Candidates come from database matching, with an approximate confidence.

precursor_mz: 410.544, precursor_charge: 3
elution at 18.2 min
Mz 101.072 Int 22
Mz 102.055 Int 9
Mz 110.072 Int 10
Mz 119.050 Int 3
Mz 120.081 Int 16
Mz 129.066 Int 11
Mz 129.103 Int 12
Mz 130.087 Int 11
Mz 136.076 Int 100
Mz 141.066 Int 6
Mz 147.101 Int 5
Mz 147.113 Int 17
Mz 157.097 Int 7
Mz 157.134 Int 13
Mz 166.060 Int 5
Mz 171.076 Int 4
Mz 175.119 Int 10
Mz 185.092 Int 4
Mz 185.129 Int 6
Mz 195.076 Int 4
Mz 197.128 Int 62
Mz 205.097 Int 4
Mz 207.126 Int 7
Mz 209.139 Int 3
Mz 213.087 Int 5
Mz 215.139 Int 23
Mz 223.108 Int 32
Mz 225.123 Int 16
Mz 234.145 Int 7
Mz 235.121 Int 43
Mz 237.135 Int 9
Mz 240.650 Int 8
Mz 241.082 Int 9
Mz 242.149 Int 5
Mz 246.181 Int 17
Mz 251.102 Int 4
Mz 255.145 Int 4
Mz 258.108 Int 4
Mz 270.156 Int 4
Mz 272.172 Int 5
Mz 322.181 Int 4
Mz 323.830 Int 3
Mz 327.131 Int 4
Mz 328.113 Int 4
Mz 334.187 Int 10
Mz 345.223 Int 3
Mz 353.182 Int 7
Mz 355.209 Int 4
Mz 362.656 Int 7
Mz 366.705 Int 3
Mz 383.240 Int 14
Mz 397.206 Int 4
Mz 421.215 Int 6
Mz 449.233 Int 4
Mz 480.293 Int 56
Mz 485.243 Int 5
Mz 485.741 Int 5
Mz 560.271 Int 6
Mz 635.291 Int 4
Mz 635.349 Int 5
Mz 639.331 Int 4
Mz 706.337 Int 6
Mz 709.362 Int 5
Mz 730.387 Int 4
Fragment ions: 147.113 y1 +K | 246.181 y2 +V | 383.240 y3 +H | 480.293 y4 +P | 240.650 y4(2+) | 322.181 y5(2+) +Y | 730.387 y6 +S | 129.103 y1-18 | 130.087 y1-17 | 421.215 y7-18(2+) | 485.243 y8-18(2+) | 225.123 b2-18 | 353.182 b3-18 | 102.055 a1 | 215.139 a2 | 207.126 internal PH-28 | 209.139 internal HV-28 | 223.108 internal SY-28 | 235.121 internal PH | 237.135 internal HV | 242.149 internal LQ | 251.102 internal SY | 258.108 internal QE | 334.187 internal PHV | 101.072 imm. Q | 110.072 imm. H | 136.076 imm. Y | 485.741 y8-18(2+) isotope
Candidates:
1. ELQESYPHVK - 99%
Modifications: none | Elemental formula: C55H84N14O18 | Theoretical neutral mass: 1228.6088 Da | Share of listed intensity explained: 64% | Backbone bonds with an ion: 6 of 9 | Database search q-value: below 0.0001 | Protein match: Uncharacterized protein (CHLRE_05g233050v5, A8JG73) | Residues: 90-99 | Protein's organism: Chlamydomonas reinhardtii | Observed mass: 1228.610 Da | Residues whose order the peaks leave open: E1-E4

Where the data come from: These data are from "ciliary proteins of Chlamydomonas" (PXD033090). The sample was prepared from Chlamydomonas reinhardtii. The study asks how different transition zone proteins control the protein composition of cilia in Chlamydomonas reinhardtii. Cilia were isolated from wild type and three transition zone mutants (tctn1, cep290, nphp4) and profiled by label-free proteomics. Recorded for this sample: strain: 21gr (CC-1690, mt+); genotype: wild type; material: cilia. Protease: trypsin. The mass spectrometer used was Q Exactive HF, with HCD as the fragmentation method.